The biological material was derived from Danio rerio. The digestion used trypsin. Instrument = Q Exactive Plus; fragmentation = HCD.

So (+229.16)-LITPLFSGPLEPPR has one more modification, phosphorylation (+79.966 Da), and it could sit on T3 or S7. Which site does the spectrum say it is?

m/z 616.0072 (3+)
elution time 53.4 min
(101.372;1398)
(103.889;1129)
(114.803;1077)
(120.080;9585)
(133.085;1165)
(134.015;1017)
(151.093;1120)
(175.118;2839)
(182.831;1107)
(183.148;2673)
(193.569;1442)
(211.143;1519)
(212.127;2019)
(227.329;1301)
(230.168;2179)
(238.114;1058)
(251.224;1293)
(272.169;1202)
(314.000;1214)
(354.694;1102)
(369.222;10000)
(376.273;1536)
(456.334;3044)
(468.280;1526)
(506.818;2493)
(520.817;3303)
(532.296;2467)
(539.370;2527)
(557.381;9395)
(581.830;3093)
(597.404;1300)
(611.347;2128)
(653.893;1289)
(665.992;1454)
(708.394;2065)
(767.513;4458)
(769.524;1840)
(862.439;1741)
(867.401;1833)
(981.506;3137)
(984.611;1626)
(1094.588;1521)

The site of modification is S7; the peptide is (+229.16)-LITPLFS(+79.97)GPLEPPR. Compatible with b3+ at 557.381 and b5+ at 767.513: S7. Not compatible: T3.

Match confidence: very strong
Fragment assignments: 120.080 is Imm-F, 175.118 is y1+, 183.148 is internal-PL-CO, 211.143 is internal-PL, 230.168 is intact tag, 272.169 is y2+, 369.222 is y3+, 456.334 is b2+, 539.370 is b3-H2O+, 557.381 is b3+, 611.347 is y5+, 708.394 is y6+, 767.513 is b5+, 981.506 is y9-H3PO4+, 1094.588 is y10-H3PO4+